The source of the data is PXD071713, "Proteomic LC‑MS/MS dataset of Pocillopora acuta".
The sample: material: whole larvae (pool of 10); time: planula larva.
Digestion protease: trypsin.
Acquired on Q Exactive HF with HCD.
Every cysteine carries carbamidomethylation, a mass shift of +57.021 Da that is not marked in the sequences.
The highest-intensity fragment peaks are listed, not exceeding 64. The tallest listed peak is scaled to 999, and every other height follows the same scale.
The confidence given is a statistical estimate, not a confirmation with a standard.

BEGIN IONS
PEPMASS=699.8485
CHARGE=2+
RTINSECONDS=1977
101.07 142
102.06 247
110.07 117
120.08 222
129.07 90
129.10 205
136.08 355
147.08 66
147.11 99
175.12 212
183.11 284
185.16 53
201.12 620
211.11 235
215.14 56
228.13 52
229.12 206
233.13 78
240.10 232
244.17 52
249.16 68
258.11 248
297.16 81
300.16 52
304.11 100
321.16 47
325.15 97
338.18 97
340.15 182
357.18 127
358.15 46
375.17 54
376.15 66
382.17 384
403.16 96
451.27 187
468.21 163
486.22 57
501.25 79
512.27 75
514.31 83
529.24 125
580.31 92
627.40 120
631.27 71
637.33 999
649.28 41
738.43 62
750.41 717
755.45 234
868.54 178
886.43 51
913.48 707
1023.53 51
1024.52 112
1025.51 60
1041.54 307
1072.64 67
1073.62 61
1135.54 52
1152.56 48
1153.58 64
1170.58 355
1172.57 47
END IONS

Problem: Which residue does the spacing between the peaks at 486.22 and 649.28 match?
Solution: The gap is 163.06, which matches tyrosine (Y), residue mass 163.06.

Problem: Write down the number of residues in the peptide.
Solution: Length: 11 residues.

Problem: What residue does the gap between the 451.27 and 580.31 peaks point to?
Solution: The difference is 129.04, which corresponds to glutamate (E), residue mass 129.04.

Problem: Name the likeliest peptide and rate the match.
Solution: EVEQYIGELYR - 99%

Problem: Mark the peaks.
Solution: y1 (175.12); y2 (338.18); y3 (451.27); y4 (580.31); y5 (637.33); y6 (750.41); y7 (913.48); y8 (1041.54); y9 (1170.58); b2 (229.12); b4 (486.22); b5 (649.28); y2-NH3 (321.16); y8-H2O (1023.53); y8-NH3 (1024.52); y8-H2O²⁺ (512.27); y9-H2O (1152.56); b2-H2O (211.11); b3-H2O (340.15); b4-H2O (468.21); b5-H2O (631.27); a1 (102.06); a2 (201.12); internal EQ-H2O (240.10); internal EQ (258.11); internal IGE (300.16); internal VEQ (357.18); Imm-Q (101.07); Imm-Y (136.08)

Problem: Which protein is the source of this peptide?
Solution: Glycoside hydrolase family 31 N-terminal domain-containing protein (pdam_00018630, A0A3M6UJQ1, Pocillopora damicornis), residues 1083 to 1093 (shared; other genes: 4).

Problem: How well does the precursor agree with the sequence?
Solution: Expected m/z 699.8486; deviation -0.2 ppm.